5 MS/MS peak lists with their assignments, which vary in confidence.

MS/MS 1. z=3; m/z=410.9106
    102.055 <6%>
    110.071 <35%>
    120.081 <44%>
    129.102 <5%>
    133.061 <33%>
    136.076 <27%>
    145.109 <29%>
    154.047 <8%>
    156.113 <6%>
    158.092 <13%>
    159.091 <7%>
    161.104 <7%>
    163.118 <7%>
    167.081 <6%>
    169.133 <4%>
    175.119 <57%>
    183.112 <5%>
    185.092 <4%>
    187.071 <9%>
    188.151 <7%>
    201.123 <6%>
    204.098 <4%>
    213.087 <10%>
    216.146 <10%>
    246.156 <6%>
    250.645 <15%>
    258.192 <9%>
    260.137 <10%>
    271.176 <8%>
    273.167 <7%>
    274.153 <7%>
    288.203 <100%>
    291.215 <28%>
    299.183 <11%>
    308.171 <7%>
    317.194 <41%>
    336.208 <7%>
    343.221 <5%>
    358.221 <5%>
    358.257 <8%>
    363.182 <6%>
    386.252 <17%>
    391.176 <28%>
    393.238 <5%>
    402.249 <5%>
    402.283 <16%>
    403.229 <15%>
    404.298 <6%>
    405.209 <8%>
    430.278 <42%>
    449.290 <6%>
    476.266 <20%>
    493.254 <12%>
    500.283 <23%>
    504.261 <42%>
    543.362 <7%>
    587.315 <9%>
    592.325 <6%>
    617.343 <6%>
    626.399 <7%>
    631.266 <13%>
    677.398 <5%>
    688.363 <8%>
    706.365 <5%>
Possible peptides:
1. [iTRAQ4plex]-ATILTSPDLR, confident, 99%
Mass error: -0.1 ppm | Share of listed intensity explained: 47% | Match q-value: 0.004 | Neutral mass: 1229.710 Da | Stretches of unproven order: none
Explained peaks:
m/z 145.109: cleaved tag
m/z 158.092: y1-NH3
m/z 167.081: SP-H2O internal
m/z 175.119: y1
m/z 185.092: SP internal
m/z 188.151: a1
m/z 213.087: PD internal
m/z 216.146: b1
m/z 250.645: y4(2+)
m/z 271.176: y2-NH3
m/z 288.203: y2
m/z 299.183: b2-H2O
m/z 317.194: b2
m/z 402.283: a3
m/z 403.229: y3
m/z 430.278: b3
m/z 500.283: y4
m/z 543.362: b4
m/z 587.315: y5
m/z 626.399: b5-H2O
m/z 688.363: y6

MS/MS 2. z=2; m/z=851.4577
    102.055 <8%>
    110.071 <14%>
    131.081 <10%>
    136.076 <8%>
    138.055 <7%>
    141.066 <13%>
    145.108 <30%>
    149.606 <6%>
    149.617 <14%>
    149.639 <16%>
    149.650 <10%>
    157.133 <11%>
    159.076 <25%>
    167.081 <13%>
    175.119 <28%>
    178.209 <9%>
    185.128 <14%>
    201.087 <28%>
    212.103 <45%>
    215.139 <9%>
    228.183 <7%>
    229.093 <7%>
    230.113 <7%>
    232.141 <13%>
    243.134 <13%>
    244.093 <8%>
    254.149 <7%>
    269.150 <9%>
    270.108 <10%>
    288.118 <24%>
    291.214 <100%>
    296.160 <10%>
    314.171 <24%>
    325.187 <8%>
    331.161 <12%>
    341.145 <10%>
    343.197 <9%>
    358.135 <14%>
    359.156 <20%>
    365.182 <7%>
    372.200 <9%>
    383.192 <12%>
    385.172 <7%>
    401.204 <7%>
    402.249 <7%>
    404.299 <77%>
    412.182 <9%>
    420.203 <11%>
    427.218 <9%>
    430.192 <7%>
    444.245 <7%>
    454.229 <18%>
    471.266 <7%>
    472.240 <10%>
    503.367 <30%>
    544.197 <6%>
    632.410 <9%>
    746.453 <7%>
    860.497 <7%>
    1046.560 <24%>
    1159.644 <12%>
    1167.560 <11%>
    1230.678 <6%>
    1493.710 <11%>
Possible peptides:
1. ASAELALGENNEVLK[iTRAQ4plex], confident, 99%
Mass error: -3.4 ppm | Share of listed intensity explained: 69% | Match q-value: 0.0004 | Neutral mass: 1700.901 Da | Stretches of unproven order: A1-S2, G8-E9
Explained peaks:
m/z 102.055: imm(E)
m/z 131.081: a2
m/z 141.066: b2-H2O
m/z 145.108: cleaved tag
m/z 157.133: LA-CO internal
m/z 159.076: b2
m/z 185.128: LA internal
m/z 201.087: AE internal
m/z 212.103: b3-H2O
m/z 215.139: EL-CO internal
m/z 229.093: NN internal
m/z 230.113: b3
m/z 243.134: EL internal
m/z 244.093: EN internal
m/z 270.108: SAE-H2O internal
m/z 288.118: SAE internal
m/z 291.214: y1
m/z 296.160: AEL-H2O internal
m/z 314.171: AEL internal
m/z 331.161: a4
m/z 341.145: b4-H2O
m/z 358.135: ENN internal
m/z 359.156: b4
m/z 401.204: SAEL internal
m/z 404.299: y2
m/z 444.245: a5
m/z 454.229: b5-H2O
m/z 472.240: b5
m/z 503.367: y3
m/z 632.410: y4
m/z 746.453: y5
m/z 860.497: y6
m/z 1046.560: y8
m/z 1159.644: y9
m/z 1230.678: y10

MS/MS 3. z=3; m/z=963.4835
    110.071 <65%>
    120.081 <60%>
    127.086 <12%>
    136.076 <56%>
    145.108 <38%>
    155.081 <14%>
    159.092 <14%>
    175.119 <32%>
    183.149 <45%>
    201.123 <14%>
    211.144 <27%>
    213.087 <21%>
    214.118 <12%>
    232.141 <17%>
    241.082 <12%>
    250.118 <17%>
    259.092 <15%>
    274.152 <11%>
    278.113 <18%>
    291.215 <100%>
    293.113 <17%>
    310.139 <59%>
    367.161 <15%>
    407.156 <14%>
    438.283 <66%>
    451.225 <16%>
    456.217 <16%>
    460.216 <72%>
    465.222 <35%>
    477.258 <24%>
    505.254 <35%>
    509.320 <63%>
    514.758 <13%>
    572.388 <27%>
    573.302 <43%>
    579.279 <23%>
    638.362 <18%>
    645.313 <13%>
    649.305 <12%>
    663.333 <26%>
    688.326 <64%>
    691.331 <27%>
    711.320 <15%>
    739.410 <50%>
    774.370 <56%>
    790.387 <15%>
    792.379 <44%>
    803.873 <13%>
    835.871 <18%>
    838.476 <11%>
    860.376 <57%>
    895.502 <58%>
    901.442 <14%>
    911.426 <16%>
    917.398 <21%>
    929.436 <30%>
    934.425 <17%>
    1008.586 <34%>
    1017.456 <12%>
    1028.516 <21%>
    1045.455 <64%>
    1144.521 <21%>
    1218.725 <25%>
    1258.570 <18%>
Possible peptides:
1. [iTRAQ4plex]-SSWWTHVEM[Oxidation]GPPDPILGVTEAFK[iTRAQ4plex], leaning, 80%
2. [iTRAQ4plex]-SSWWTHVEMGP[Oxidation]PDPILGVTEAFK[iTRAQ4plex], doubtful, 10%
3. [iTRAQ4plex]-SSWWTHVEMGPP[Oxidation]DPILGVTEAFK[iTRAQ4plex], doubtful, 10%
The fragments leave the site open.
Neutral mass: 2887.429 Da
Explained peaks, assuming the first:
m/z 110.071: imm(H)
m/z 120.081: imm(F)
m/z 127.086: GP-CO internal
m/z 145.108: cleaved tag
m/z 155.081: GP internal
m/z 159.092: imm(W)
m/z 183.149: PI-CO internal
m/z 201.123: VT internal
m/z 211.144: PI internal
m/z 213.087: PD internal
m/z 232.141: b1
m/z 291.215: y1
m/z 310.139: PPD internal
m/z 367.161: GPPD internal
m/z 438.283: y2
m/z 456.217: b6-H2O(2+)
m/z 465.222: b6(2+)
m/z 477.258: a3
m/z 505.254: b3
m/z 509.320: y3
m/z 514.758: b7(2+)
m/z 579.279: b8(2+)
m/z 638.362: y4
m/z 663.333: a4
m/z 691.331: b4
m/z 739.410: y5
m/z 774.370: b5-H2O
m/z 792.379: b5
m/z 835.871: b13(2+)
m/z 838.476: y6
m/z 895.502: y7
m/z 901.442: a6
m/z 911.426: b6-H2O
m/z 929.436: b6
m/z 1008.586: y8
m/z 1028.516: b7
m/z 1218.725: y10

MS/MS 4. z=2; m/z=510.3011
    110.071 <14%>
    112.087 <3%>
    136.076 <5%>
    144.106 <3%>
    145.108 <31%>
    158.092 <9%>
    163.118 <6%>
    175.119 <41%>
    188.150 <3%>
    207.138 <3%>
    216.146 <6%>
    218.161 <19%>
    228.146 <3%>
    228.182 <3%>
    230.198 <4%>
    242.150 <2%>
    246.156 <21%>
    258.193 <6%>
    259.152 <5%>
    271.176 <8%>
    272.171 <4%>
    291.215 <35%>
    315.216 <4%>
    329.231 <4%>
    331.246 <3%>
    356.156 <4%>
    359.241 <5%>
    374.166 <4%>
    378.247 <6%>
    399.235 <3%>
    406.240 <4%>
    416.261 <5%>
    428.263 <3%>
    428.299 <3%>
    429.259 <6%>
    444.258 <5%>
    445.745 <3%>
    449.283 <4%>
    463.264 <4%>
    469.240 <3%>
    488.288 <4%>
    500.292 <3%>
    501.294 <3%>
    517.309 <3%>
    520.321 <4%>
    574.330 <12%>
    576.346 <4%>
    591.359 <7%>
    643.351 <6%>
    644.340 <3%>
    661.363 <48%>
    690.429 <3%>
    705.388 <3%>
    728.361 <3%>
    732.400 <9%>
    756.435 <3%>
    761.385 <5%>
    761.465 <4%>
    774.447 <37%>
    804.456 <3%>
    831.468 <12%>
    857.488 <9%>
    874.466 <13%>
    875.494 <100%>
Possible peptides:
1. [iTRAQ4plex]-TISGTGALR, confident, 99%
Mass error: -1.6 ppm | Share of listed intensity explained: 46% | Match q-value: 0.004 | Neutral mass: 1018.588 Da | Stretches of unproven order: none
Explained peaks:
m/z 112.087: imm(R-NH3)
m/z 145.108: cleaved tag
m/z 158.092: y1-NH3
m/z 175.119: y1
m/z 218.161: a1
m/z 242.150: GAL internal
m/z 246.156: b1
m/z 271.176: y2-NH3
m/z 331.246: a2
m/z 359.241: b2
m/z 399.235: y4-NH3
m/z 416.261: y4
m/z 428.263: b3-H2O
m/z 501.294: p-H2O(2+)
m/z 517.309: y5
m/z 574.330: y6
m/z 643.351: b6-H2O
m/z 644.340: y7-NH3
m/z 661.363: b6
m/z 732.400: b7
m/z 756.435: y8-H2O
m/z 774.447: y8

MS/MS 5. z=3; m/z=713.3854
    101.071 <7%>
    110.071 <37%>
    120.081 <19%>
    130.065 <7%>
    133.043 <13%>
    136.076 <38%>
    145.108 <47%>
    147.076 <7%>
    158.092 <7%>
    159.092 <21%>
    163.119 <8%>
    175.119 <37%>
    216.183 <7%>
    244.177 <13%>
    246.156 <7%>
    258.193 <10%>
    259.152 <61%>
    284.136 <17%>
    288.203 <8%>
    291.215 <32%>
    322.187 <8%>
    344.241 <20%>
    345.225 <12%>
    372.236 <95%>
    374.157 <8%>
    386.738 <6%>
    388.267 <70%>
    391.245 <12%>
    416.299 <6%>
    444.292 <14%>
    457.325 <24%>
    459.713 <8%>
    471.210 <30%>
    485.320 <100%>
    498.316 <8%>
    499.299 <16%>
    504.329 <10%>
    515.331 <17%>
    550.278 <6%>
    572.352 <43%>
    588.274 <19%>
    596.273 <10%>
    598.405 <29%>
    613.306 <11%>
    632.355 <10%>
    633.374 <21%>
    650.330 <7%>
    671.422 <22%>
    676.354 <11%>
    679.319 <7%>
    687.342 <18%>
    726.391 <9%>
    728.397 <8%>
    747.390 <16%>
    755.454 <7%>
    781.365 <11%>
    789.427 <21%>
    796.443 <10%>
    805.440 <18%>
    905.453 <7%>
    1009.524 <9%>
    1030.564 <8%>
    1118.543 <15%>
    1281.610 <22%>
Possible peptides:
1. [iTRAQ4plex]-ISVAGVTSGNVGYLAHAIHQ, confident, 99%
Mass error: -2.7 ppm | Share of listed intensity explained: 27% | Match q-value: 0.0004 | Neutral mass: 2137.134 Da | Stretches of unproven order: T7-N10, G12-Y13, A15-I18
Explained peaks:
m/z 101.071: imm(Q)
m/z 110.071: imm(H)
m/z 136.076: imm(Y)
m/z 145.108: cleaved tag
m/z 147.076: y1
m/z 258.193: b1
m/z 284.136: y2
m/z 322.187: LAH internal
m/z 345.225: b2
m/z 416.299: a3
m/z 444.292: b3
m/z 515.331: b4
m/z 572.352: b5
m/z 671.422: b6
m/z 676.354: y6
m/z 789.427: y7
m/z 1009.524: y9
m/z 1030.564: b10

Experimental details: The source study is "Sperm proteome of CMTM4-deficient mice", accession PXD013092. Sample source (organism): Mus musculus. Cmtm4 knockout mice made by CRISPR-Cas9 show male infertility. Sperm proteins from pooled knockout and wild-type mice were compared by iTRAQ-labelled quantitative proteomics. The sample: material: sperm; itraq mix: Cmtm4 knockout and wild type. Protein digestion was performed with trypsin. MS used: Q Exactive.